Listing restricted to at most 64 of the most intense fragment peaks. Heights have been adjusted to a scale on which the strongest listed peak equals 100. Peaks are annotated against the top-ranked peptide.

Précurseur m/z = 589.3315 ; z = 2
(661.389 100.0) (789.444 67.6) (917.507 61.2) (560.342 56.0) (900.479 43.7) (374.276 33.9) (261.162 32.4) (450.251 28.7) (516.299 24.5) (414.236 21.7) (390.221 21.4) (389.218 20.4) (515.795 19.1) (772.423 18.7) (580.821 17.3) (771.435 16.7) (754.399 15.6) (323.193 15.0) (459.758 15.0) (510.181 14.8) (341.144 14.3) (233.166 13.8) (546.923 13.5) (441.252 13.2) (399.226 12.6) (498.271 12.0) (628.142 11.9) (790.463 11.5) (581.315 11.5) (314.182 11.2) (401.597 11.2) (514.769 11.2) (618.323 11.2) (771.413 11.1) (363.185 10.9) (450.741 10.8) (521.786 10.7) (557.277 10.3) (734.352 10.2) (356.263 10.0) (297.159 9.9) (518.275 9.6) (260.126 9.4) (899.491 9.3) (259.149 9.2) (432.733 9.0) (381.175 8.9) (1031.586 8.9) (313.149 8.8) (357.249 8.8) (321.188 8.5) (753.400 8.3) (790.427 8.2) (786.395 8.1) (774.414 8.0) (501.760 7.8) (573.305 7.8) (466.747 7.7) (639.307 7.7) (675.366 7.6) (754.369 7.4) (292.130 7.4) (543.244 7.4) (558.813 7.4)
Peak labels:
374.28  y_3
560.34  y_5
661.39  y_6
789.44  y_7
917.51  y_8
515.80  y_9++
261.16  b_2
389.22  b_3
618.32  b_5
466.75  b_8++
356.26  y_3-H2O
357.25  y_3-NH3
771.44  y_7-H2O
772.42  y_7-NH3
899.49  y_8-H2O
900.48  y_8-NH3
450.25  y_8-H2O++
450.74  y_8-NH3++
233.17  a_2
580.82  p-NH3++
414.24  int(GEKV)
516.30  y_9++ M+1
Peptide matches:
1. FLQQTGEKVK: confident, 99%
Modified residues: none
Elemental formula: C53H88N14O16
Calculated mass: 1176.6503 Da
Error: -1.5 ppm
Explained intensity: 59%
Peptide ends: one end was not made by the enzyme

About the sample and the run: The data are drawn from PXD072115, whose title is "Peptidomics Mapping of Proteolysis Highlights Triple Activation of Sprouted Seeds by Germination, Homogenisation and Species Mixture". Data were collected on timsTOF Pro.